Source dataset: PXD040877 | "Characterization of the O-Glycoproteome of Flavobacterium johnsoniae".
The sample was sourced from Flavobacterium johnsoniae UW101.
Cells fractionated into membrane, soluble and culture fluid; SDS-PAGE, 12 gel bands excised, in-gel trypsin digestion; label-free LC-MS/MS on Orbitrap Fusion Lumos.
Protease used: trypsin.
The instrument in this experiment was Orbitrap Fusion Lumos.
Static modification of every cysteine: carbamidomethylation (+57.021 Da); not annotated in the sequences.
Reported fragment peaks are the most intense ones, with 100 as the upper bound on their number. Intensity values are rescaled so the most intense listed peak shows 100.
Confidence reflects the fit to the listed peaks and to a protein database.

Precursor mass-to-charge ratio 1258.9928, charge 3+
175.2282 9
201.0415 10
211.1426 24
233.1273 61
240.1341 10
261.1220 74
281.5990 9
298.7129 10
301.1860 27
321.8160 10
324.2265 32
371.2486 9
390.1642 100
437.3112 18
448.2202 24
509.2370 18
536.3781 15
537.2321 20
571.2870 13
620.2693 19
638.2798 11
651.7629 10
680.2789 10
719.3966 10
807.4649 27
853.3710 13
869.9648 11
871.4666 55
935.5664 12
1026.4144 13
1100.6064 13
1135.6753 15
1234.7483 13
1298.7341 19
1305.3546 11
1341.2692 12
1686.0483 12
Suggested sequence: [Delta:H(2)C(2)]-SFEFTNTGDAPLLIVGAESTLSSIVVTKPAAAIM[Oxidation]PGK - 40%
Observed mass: 3773.957 Da
Ions assigned:
301.19,y3
448.22,y4
871.47,y9
1100.61,y11
1298.73,y13
261.12,b2
390.16,b3
537.23,b4
638.28,b5
853.37,b7
807.46,y9-CH4SO
935.57,y10-CH4SO
1135.68,y12-CH4SO
1234.75,y13-CH4SO
620.27,b5-H2O
233.13,a2
509.24,a4
211.14,PL internal
240.13,PAA internal
324.23,PLL internal
437.31,PLLI internal
536.38,PLLIV internal
571.29,PAAAIM[Oxidation] internal